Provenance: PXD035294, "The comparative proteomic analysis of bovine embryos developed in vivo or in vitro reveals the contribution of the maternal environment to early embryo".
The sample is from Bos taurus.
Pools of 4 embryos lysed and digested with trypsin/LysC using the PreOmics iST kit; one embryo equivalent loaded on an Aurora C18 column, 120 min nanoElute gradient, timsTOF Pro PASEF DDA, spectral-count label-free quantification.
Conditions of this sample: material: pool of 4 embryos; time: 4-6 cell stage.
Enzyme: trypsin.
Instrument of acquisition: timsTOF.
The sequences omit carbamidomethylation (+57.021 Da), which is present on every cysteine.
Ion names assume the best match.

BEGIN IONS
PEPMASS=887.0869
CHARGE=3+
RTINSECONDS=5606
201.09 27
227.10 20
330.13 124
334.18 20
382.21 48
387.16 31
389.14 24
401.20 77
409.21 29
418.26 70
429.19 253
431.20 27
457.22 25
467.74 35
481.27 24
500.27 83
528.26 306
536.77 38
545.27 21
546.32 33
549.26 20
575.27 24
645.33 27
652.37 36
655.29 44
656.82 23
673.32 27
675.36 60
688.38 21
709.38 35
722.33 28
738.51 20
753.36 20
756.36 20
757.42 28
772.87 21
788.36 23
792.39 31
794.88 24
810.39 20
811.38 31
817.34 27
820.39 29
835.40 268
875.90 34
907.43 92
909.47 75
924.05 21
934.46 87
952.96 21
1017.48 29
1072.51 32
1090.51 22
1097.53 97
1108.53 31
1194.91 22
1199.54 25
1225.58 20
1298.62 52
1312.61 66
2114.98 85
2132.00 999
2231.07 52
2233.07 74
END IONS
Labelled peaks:
| m/z | ion |
|---|---|
| 418.26 | y4 |
| 546.32 | y5 +Q |
| 675.36 | y6 +E |
| 835.40 | y7 +C |
| 934.46 | y8 +V |
| 467.74 | y8 2+ |
| 1097.53 | y9 +Y |
| 549.26 | y9 2+ |
| 1225.58 | y10 +Q |
| 1312.61 | y11 +S |
| 656.82 | y11 2+ |
| 875.90 | y14 2+ +YQF |
| 2132.00 | y18 |
| 2231.07 | y19 +V |
| 201.09 | b2 +AE |
| 330.13 | b3 +E |
| 429.19 | b4 +V |
| 528.26 | b5 +V |
| 810.39 | b8 +PNA |
| 909.47 | b9 +V |
| 1072.51 | b10 +Y |
| 2114.98 | y18-NH3 |
| 722.33 | b7-NH3 |
| 792.39 | b8-H2O |
| 401.20 | a4 |
| 500.27 | a5 |
| 334.18 | int(AVY) |
| 382.21 | int(VPNA) |
| 545.27 | int(PNAVY) |
Rank 1: AEEVVPNAVYQFSQYVCEQTGLK
ID confidence: secure
Competing matches: none in contention
Theoretical neutral mass: 2658.2636 Da; Mass error: -9.3 ppm; Intensity explained: 74%; Bonds covered: 15 of 22; Protein: MICOS complex subunit MIC13 (MICOS13, A0AAA9TCD6); Observed mass: 2658.239 Da; Order taken from the database: A1-E2, P6-A8, Q11-F12, T20-K23